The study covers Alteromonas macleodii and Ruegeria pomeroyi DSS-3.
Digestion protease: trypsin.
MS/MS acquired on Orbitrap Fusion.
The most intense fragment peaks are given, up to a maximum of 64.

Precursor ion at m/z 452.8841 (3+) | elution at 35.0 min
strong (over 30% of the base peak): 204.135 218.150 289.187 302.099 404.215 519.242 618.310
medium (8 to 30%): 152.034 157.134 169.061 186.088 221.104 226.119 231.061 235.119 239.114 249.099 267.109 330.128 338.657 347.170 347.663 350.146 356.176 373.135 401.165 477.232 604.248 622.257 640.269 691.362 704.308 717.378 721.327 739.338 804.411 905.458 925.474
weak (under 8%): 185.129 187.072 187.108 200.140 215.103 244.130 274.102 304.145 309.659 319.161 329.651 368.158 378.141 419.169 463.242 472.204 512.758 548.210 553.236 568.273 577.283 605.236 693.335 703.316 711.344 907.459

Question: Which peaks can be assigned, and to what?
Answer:
m/z 218.15: y2 +AK
m/z 289.19: y3 +A
m/z 404.22: y4 +D
m/z 519.24: y5 +D
m/z 618.31: y6 +V
m/z 309.66: y6^2
m/z 717.38: y7 +V
m/z 804.41: y8 +S
m/z 905.46: y9 +T
m/z 186.09: b2 +GQ
m/z 553.24: b5 +EHT
m/z 640.27: b6 +S
m/z 739.34: b7 +V
m/z 200.14: y2-H2O
m/z 512.76: y10-H2O^2
m/z 577.28: y11-H2O^2
m/z 169.06: b2-NH3
m/z 622.26: b6-H2O
m/z 721.33: b7-H2O
m/z 711.34: a7
m/z 187.07: DA internal
m/z 187.11: SV internal
m/z 215.10: VD internal
m/z 221.10: HT-H2O internal
m/z 231.06: DD internal
m/z 239.11: HT internal
m/z 249.10: EH-H2O internal
m/z 267.11: EH internal
m/z 302.10: DDA internal
m/z 330.13: VDD internal
m/z 350.15: EHT-H2O internal
m/z 368.16: EHT internal
m/z 373.14: DDAA internal
m/z 401.17: VDDA internal

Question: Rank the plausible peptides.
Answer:
1. GQEHTSVVDDAAK (confidence 99%)
Probably mixed in: IADKPHTLSADGK (3+), giving b2 185.13, y2 204.14, y3 319.16, y5 477.23, y7 691.36, y9 925.47